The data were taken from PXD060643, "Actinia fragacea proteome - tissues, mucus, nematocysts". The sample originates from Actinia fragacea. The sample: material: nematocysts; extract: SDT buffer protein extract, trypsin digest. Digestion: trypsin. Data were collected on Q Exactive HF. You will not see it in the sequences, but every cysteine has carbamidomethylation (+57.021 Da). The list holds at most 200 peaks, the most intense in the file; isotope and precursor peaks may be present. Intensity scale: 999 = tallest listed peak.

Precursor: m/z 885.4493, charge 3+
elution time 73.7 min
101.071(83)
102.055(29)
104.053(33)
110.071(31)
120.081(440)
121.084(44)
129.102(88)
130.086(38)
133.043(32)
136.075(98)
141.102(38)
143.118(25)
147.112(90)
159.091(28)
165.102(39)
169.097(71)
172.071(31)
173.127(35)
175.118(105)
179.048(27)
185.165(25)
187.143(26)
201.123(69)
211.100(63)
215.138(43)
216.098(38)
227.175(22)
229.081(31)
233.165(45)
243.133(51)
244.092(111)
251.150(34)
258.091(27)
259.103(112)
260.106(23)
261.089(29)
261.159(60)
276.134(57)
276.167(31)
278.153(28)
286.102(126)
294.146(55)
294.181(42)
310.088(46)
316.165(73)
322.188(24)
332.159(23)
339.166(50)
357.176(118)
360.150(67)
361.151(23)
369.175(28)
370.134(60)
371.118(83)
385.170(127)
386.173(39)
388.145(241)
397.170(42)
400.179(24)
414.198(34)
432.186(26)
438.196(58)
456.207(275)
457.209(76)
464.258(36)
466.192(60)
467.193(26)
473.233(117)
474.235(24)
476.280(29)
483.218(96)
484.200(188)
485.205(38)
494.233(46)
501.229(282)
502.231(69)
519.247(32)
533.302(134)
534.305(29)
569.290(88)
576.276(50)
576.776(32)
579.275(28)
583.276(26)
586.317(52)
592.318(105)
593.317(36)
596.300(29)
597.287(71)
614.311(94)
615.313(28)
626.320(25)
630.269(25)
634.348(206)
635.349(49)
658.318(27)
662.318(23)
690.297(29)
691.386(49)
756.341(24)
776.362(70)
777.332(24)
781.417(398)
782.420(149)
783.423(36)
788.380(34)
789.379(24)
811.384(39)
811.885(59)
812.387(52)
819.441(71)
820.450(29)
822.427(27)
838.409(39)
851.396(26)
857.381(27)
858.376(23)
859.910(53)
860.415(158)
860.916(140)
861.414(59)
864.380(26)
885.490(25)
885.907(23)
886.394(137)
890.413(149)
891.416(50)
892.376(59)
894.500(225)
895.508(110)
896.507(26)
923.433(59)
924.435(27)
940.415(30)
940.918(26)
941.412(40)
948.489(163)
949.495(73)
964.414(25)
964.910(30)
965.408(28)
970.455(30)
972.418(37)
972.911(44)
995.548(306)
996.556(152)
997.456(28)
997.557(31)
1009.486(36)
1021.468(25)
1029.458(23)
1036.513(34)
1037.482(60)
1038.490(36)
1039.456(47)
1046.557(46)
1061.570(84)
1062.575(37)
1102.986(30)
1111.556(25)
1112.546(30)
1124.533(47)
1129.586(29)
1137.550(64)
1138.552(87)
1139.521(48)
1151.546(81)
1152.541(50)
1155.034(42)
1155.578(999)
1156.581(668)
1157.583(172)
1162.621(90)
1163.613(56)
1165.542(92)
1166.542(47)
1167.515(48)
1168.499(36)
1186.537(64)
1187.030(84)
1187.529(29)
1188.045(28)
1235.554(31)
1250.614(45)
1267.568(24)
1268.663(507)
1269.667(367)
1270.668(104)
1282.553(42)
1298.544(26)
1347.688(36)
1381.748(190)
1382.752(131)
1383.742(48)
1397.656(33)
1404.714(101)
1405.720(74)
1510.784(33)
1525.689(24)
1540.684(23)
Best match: unassigned
Measured neutral mass: 2653.326 Da